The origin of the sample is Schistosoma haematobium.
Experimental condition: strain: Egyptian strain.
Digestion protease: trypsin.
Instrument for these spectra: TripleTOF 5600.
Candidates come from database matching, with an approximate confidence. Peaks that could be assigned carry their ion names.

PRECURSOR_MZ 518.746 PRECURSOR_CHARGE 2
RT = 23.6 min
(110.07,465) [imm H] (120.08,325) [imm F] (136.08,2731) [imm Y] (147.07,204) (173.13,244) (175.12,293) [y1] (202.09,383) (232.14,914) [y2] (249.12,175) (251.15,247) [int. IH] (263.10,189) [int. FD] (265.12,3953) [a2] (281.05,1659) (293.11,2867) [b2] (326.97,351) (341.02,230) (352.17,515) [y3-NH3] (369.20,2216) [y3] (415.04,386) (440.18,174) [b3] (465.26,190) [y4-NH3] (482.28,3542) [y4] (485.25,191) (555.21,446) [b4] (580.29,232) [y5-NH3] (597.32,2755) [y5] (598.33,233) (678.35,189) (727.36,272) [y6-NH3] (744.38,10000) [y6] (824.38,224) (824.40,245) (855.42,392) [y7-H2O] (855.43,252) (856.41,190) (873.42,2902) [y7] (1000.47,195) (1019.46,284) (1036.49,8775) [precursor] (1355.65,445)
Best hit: YEFDIHGR (near certain)
Elemental formula: C47H65N13O14
Monoisotopic mass: 1035.4774 Da
Explained intensity: 88%
Cleavages seen: 7 of 7
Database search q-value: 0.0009
From protein: Cathepsin B-like cysteine proteinase (MS3_00010007, A0A922LTV6)
Protein positions: 115-122
Species: Schistosoma haematobium
Precursor neutral mass: 1035.477 Da
Order taken from the database: none